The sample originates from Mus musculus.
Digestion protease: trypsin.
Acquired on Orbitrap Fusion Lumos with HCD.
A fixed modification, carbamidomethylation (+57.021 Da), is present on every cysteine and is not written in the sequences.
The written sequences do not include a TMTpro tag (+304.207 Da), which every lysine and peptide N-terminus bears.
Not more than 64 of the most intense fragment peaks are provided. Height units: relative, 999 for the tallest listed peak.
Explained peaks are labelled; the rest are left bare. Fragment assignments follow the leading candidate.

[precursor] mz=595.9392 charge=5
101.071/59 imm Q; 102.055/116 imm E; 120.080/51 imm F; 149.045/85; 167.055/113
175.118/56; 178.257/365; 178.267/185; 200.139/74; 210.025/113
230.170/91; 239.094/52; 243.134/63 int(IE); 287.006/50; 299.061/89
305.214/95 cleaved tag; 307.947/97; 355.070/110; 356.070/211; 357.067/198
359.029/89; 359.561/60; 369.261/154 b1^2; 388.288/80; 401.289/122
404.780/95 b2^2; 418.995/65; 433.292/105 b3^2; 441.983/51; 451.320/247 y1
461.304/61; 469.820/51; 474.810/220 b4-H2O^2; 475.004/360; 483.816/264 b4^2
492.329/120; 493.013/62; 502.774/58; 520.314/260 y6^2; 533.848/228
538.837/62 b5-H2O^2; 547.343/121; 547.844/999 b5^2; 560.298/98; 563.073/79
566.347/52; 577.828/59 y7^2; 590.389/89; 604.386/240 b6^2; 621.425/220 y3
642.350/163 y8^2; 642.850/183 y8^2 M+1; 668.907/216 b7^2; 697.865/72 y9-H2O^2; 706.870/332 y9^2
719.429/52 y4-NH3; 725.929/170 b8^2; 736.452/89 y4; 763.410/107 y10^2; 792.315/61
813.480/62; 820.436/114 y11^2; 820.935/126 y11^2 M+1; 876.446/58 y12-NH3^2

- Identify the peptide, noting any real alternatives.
  KAGTQIENIEEDFRDGLK, probability 99%

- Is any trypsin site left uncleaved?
  No cut occurred after K1 and R14, so the count is 2.

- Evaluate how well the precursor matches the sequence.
  Calculated m/z 595.9382 implies an error of +1.7 ppm.